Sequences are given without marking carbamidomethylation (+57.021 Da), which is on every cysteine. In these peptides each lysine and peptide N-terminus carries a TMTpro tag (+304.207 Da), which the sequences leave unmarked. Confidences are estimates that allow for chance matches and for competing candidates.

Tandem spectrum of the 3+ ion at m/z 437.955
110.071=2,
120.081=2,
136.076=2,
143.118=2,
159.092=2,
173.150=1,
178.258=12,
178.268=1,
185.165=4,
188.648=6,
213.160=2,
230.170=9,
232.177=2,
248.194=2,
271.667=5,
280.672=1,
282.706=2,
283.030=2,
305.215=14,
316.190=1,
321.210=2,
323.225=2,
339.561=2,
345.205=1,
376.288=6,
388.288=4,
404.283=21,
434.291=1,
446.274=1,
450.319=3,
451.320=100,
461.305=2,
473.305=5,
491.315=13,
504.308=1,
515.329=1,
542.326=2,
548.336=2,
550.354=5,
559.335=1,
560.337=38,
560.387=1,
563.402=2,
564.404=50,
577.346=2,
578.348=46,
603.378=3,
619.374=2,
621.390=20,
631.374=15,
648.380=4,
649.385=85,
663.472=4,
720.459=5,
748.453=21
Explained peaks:
185.165: internal VL-28
213.160: internal VL
282.706: y2^2+
305.215: cleaved tag
376.288: a1
404.283: b1
434.291: y1-17
446.274: y6-17^2+
451.320: y1
473.305: b2-18
491.315: b2
550.354: a3
560.337: b3-18
564.404: y2
578.348: b3
621.390: a4
631.374: b4-18
649.385: b4
663.472: y3
720.459: a5
748.453: b5
Peptide call: VSSAVLK (confidence 95%)
PTMs: only the fixed ones
Calculated mass: 1310.8419 Da
Intensity explained: 84%
Cleavages seen: 6 of 6
Protein: NADH dehydrogenase [ubiquinone] 1 alpha subcomplex subunit 8 (Ndufa8, Q9DCJ5)
Protein positions: 20-26
Stretches of unproven order: none

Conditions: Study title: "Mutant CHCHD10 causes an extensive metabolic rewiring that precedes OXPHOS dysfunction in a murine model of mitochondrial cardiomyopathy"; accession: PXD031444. This sample is of Mus musculus origin. The enzyme used for digestion was trypsin. The mass spectrometer used was Orbitrap Fusion Lumos, with HCD as the fragmentation method.